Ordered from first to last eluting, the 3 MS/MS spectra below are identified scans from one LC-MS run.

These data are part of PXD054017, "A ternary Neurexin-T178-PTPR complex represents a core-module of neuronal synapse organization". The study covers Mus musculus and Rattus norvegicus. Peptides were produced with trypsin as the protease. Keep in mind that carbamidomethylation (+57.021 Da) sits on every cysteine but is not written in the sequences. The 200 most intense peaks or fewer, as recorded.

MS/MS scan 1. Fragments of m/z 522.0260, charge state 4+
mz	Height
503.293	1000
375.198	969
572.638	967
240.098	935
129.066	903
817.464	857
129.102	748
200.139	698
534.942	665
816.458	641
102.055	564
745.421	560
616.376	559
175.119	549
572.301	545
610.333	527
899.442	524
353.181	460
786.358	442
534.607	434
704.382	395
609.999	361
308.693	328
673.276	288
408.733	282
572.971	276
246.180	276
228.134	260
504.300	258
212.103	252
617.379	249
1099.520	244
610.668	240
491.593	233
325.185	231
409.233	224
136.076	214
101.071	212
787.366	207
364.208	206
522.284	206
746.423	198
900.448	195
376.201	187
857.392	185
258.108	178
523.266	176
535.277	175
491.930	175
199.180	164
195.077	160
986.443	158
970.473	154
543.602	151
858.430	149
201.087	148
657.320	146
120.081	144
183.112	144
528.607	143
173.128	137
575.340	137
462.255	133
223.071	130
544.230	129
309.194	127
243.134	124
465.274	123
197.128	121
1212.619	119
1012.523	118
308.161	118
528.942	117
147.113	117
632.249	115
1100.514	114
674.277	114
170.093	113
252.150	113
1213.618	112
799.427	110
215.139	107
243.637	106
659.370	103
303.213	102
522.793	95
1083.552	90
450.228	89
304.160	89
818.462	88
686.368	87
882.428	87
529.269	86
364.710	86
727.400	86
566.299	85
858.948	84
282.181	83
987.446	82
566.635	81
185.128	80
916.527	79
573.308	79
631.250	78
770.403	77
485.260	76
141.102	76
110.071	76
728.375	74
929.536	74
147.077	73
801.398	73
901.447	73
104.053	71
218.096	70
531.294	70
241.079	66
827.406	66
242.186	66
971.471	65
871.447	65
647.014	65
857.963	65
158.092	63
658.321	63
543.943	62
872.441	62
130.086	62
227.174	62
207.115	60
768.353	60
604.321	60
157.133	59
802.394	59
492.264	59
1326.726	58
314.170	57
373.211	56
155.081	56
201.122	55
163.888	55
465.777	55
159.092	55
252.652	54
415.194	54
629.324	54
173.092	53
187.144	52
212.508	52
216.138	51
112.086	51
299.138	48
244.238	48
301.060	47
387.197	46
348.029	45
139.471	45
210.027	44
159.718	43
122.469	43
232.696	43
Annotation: 503.29 y4, 375.20 y3, 572.64 y14(3+) isotope, 240.10 b2-18, 200.14 internal-KA, 534.94 y13(3+) isotope, 816.46 y7, 102.06 a1, 745.42 y6, 616.38 y5, 175.12 y1, 572.30 y14(3+), 610.33 y15(3+) isotope, 353.18 b3-18, 534.61 y13(3+), 610.00 y15(3+), 308.69 y5(2+), 408.73 y7(2+), 572.97 y14(3+) 2nd isotope, 504.30 y4 isotope, 617.38 y5 isotope, 610.67 y15(3+) 2nd isotope, 491.59 y12(3+), 409.23 y7(2+) isotope, 101.07 immonium Q, 364.21 y6-18(2+), 746.42 y6 isotope, 376.20 y3 isotope, 258.11 b2, 535.28 y13(3+) 2nd isotope, 491.93 y12(3+) isotope, 199.18 internal-LL-28, 201.09 internal-AE, 309.19 y5(2+) isotope, 243.13 internal-LE, 465.27 y8(2+), 252.15 y4(2+), 799.43 y7-17, 215.14 internal-LE-28, 304.16 y2, 364.71 y6-18(2+) isotope, 727.40 y6-18, 185.13 internal-IA, 573.31 y14(3+) 3rd isotope, 728.38 y12-17(2+), 929.54 y8, 801.40 y13(2+), 241.08 b2-17, 242.19 internal-LK, 857.96 y14(2+), 158.09 y1-17, 227.17 internal-LL, 157.13 internal-IA-28, 492.26 y12(3+) 2nd isotope, 314.17 internal-EIA, 373.21 y6(2+), 465.78 y8(2+) isotope, 252.65 y4(2+) isotope, 415.19 internal-ERE, 173.09 internal-AE-28, 112.09 immonium R-17
Rank 1: EQLLEREEEIAELKAER [very high, 99%]
Calculated monoisotopic mass: 2084.0750 Da; Matched intensity: 54%; Measured neutral mass: 2084.075 Da

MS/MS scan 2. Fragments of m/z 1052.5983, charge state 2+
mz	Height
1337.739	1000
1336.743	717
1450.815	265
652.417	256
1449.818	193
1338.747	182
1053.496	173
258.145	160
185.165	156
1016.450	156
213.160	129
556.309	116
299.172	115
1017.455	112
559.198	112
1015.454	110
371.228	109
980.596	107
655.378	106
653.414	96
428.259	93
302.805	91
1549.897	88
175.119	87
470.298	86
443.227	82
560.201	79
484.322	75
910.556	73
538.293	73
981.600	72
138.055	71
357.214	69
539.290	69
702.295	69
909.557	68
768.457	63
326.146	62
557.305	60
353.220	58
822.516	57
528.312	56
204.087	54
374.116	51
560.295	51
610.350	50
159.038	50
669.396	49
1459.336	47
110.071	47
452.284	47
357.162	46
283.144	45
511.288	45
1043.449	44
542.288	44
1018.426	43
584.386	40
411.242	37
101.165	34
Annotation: 1337.74 y13 isotope, 1336.74 y13, 1450.82 y14 isotope, 652.42 y6, 1449.82 y14, 1338.75 y13 2nd isotope, 258.15 internal-SAV, 185.17 a2, 213.16 b2, 556.31 b6, 299.17 internal-IGQ, 371.23 internal-SAVL, 980.60 y10, 655.38 b7, 653.41 y6 isotope, 175.12 y1, 484.32 y4, 910.56 y9 isotope, 538.29 b6-18, 981.60 y10 isotope, 539.29 b6-17, 909.56 y9, 768.46 b8, 822.52 y8, 528.31 a6, 357.16 internal-PCV
Rank 1: VIGQSAVLPCVASGLPAPVIR [very high, 99%]
Calculated monoisotopic mass: 2103.1874 Da; Matched intensity: 65%; Source protein: Neogenin (Neo1, P97603); Location: 230-250; Measured neutral mass: 2103.182 Da

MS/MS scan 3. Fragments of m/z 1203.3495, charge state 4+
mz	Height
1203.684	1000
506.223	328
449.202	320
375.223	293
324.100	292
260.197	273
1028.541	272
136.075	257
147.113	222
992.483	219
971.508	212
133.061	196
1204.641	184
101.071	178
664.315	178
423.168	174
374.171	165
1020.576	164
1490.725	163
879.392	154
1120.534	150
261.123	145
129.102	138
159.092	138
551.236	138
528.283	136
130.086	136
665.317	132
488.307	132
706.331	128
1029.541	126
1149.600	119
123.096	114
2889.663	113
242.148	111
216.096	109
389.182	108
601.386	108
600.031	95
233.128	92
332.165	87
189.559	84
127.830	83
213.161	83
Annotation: 375.22 y3, 324.10 b2, 260.20 y2, 136.08 immonium Y, 147.11 y1, 992.48 b8, 101.07 immonium Q, 664.32 b5, 423.17 b3, 1020.58 y8, 879.39 b7, 1120.53 b9, 129.10 y1-18, 551.24 b4, 130.09 y1-17, 665.32 b5 isotope, 488.31 y4, 1149.60 y9, 242.15 internal-QL, 216.10 internal-SQ, 601.39 y5
Rank 1: YCVQLSQIQAQISALEEQLQQIRAETECQNTEYQQLLDIK [high, 90%]
Calculated monoisotopic mass: 4809.3589 Da; Matched intensity: 46%; Source protein: Keratin, type I cytoskeletal 10 (KRT10, P13645); Location: 400-439; Measured neutral mass: 4809.369 Da